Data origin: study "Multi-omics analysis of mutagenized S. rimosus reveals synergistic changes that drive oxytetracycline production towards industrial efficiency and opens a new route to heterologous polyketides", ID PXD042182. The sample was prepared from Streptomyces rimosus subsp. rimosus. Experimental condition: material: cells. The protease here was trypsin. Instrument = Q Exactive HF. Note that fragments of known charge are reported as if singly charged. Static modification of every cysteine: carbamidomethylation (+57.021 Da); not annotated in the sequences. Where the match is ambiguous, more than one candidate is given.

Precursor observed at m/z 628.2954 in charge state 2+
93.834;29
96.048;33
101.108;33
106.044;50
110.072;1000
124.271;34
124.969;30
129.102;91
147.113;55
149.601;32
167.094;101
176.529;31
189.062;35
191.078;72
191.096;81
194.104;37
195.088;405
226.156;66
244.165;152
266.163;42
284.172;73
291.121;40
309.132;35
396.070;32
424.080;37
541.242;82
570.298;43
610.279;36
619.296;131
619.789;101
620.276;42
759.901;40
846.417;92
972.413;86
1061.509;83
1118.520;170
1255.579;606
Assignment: HGNTFEAASGHK 99%
Error: +1.7 ppm
Intensity explained: 77%
Source protein: Phospho-2-dehydro-3-deoxyheptonate aldolase (aroH2, A0ABY3Z8L0)
Location: 355-366
Taxon: Streptomyces rimosus
Measured neutral mass: 1254.576 Da
Peptide ends: one end was not made by the enzyme
Peak identities: K immonium at 101.108 | H immonium at 110.072 | y1-H2O at 129.102 | y1 at 147.113 | a2 at 167.094 | b2 at 195.088 | y2-H2O at 266.163 | y2 at 284.172 | b3-H2O at 291.121 | b3 at 309.132 | y6 at 570.298 | parent-H2O(2+) at 619.296 | parent-NH3(2+) at 619.789 | y8 at 846.417 | b10 at 972.413 | y10 at 1061.509 | y11 at 1118.520 | parent at 1255.579